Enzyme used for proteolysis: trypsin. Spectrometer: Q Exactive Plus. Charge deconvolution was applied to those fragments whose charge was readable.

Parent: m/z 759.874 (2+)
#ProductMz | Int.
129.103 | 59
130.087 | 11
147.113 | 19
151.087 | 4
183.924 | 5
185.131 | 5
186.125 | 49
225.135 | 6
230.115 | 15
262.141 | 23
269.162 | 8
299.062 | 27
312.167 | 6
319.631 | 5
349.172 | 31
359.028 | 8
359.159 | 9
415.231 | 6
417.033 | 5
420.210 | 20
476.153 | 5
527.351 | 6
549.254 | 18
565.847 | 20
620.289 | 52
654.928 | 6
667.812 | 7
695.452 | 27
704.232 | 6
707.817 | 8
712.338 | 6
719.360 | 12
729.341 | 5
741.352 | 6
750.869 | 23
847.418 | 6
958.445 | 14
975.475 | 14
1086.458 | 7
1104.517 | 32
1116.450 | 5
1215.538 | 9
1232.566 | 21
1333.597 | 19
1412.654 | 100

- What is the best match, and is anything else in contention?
  GKTQEQQVAEASDK (prob. 0.99)

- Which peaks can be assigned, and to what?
  147.11 [y1 +K], 262.14 [y2 +D], 349.17 [y3 +S], 420.21 [y4 +A], 549.25 [y5 +E], 620.29 [y6 +A], 719.36 [y7 +V], 847.42 [y8 +Q], 975.48 [y9 +Q], 1104.52 [y10 +E], 1232.57 [y11 +Q], 186.13 [b2 +GK], 415.23 [b4 +TQ], 129.10 [y1-H2O], 130.09 [y1-NH3], 958.45 [y9-NH3], 1215.54 [y11-NH3], 269.16 [b3-H2O], 750.87 [parent-H2O^2+], 230.12 [TQ internal], 359.16 [TQE internal]